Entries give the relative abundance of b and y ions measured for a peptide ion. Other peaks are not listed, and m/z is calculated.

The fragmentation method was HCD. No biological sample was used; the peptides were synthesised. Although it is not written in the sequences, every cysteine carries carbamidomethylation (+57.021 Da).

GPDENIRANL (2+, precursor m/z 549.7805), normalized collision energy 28
132.102 (9) y1
155.081 (41) b2
246.145 (10) y2
270.108 (63) b3
317.182 (5) y3
391.693 (4) b7^2
399.151 (22) b4
427.212 (5) b8^2
472.743 (1) y8^2
473.283 (74) y4
484.233 (22) b9^2
513.194 (8) b5
521.270 (62) y9^2
586.367 (50) y5
626.278 (7) b6
700.410 (83) y6
782.379 (15) b7
829.453 (59) y7
853.416 (13) b8
944.480 (100) y8
967.459 (11) b9

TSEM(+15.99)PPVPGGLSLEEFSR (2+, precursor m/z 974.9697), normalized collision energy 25
175.119 (1) y1
189.087 (1) b2
262.151 (1) y2
318.130 (4) b3
409.219 (2) y3
465.165 (15) b4
538.262 (2) y4
562.218 (2) b5
596.304 (2) y11^2
659.271 (1) b6
667.305 (1) y5
742.891 (100) y14^2
758.339 (25) b7
780.389 (1) y6
816.409 (8) y15^2
855.392 (1) b8
867.421 (3) y7
880.930 (1) y16^2
912.413 (1) b9
924.446 (1) y17^2
980.505 (1) y8
1037.526 (2) y9
1082.519 (1) b11
1094.548 (2) y10
1191.600 (73) y11
1282.635 (1) b13
1290.669 (1) y12
1387.722 (9) y13
1484.774 (30) y14
1687.788 (1) b16

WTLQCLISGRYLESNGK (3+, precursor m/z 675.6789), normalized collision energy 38
147.113 (46) y1
204.134 (72) y2
288.134 (39) b2
318.177 (23) y3
405.209 (49) y4
512.265 (34) y9^2
534.252 (22) y5
555.781 (25) y10^2
612.323 (36) y11^2
647.336 (6) y6
668.865 (17) y12^2
748.880 (42) y13^2
810.399 (19) y7
812.909 (23) y14^2
869.451 (9) y15^2
1023.522 (33) y9
1110.554 (100) y10
1223.638 (45) y11
1336.722 (27) y12
1496.753 (23) y13

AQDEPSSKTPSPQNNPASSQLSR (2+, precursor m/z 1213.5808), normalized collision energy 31
175.119 (7) y1
315.130 (8) b3
375.235 (6) y3
590.326 (9) y5
677.358 (10) y6
715.289 (7) b7
741.868 (7) y14^2
843.384 (13) b8
845.448 (24) y8
856.440 (9) y16^2
899.956 (10) y17^2
944.432 (42) b9
959.490 (13) y9
991.998 (84) y19^2
1056.519 (35) y20^2
1073.533 (8) y10
1114.033 (10) y21^2
1128.517 (10) b11
1298.645 (29) y12
1482.729 (100) y14
1581.714 (10) b15
1583.777 (37) y15

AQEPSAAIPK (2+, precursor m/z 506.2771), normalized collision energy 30
147.113 (6) y1
200.103 (95) b2
244.166 (45) y2
329.146 (26) b3
342.208 (15) y7^2
357.250 (6) y3
426.198 (1) b4
428.287 (4) y4
470.759 (1) y9^2
499.324 (3) y5
584.267 (1) b6
586.356 (6) y6
655.305 (2) b7
683.409 (100) y7
768.389 (3) b8
812.451 (53) y8

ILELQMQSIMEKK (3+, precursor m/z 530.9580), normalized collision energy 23
147.113 (1) y1
227.175 (18) b2
275.208 (2) y2
356.218 (3) b3
497.757 (1) y8^2
535.291 (2) y4
561.786 (4) y9^2
597.361 (1) b5
618.328 (14) y10^2
648.375 (1) y5
682.849 (100) y11^2
735.407 (3) y6
739.391 (44) y12^2
863.466 (1) y7
943.492 (1) b8
994.506 (1) y8